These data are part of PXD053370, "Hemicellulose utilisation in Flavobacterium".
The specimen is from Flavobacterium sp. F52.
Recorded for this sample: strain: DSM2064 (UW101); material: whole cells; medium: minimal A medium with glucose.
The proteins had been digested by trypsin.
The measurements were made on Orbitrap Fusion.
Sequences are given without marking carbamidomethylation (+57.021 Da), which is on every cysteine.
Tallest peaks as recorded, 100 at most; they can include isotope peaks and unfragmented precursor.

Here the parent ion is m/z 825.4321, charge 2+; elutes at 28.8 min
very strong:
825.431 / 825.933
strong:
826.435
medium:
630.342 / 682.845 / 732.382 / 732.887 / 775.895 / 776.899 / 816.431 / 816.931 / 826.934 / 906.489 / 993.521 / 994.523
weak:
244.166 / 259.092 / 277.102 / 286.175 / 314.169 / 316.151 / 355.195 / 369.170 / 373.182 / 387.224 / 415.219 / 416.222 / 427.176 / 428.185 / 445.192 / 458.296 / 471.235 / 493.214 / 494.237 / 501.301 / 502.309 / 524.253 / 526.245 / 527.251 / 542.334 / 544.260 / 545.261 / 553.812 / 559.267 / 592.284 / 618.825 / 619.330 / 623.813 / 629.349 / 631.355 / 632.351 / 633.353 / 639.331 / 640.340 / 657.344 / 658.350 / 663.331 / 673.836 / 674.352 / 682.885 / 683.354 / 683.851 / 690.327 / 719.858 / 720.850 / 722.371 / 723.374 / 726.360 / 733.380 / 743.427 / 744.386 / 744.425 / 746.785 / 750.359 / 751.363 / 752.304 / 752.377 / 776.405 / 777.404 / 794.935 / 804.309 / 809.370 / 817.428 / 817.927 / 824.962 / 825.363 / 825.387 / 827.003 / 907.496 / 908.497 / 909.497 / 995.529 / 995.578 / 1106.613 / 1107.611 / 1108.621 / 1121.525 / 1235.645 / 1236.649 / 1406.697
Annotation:
244.166,y2
501.301,y4
630.342,y5
743.427,y6
906.489,y7
993.521,y8
1106.613,y9
553.812,y9 2+
1235.645,y10
682.845,y11 2+
732.382,y12 2+
775.895,y13 2+
286.175,b3
415.219,b4
544.260,b5
657.344,b6
639.331,b11 2+
1406.697,b12
752.377,b13 2+
355.195,y3-H2O
673.836,y11-H2O 2+
723.374,y12-H2O 2+
526.245,b5-H2O
726.360,b7-H2O
387.224,a4
629.349,a6
816.431,p-H2O 2+
825.431,p 2+
259.092,EE internal
316.151,SVE internal
445.192,SVEE internal
416.222,b4 13C
502.309,y4 13C
545.261,b5 13C
732.887,y12 2+ 13C
744.425,y6 13C
816.931,p-H2O 2+ 13C
817.428,p-H2O 2+ 13C2
817.927,p-H2O 2+ 13C3
825.933,p 2+ 13C
826.435,p 2+ 13C2
826.934,p 2+ 13C3
907.496,y7 13C
908.497,y7 13C2
909.497,y7 13C3
994.523,y8 13C
995.529,y8 13C2
1107.611,y9 13C
1108.621,y9 13C2
1236.649,y10 13C
ID: VSVEEISYIEKEPK (prob. 0.99)
Elemental formula: C74H120N16O26
Error: -3.8 ppm
Matched intensity: 84%
Neutral mass: 1648.850 Da